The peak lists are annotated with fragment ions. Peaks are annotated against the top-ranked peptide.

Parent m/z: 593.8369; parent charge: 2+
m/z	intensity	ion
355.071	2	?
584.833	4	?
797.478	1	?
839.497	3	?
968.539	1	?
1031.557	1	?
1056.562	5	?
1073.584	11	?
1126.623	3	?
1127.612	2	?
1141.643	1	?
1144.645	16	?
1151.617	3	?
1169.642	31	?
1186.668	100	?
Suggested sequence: no peptide assigned
Precursor neutral mass: 1185.659 Da

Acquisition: The sample material stems from Homo sapiens. The sample: extract: MHC class I immunoprecipitated peptides. No protease digestion was performed before the peptides were measured. Data were collected on orbitrap.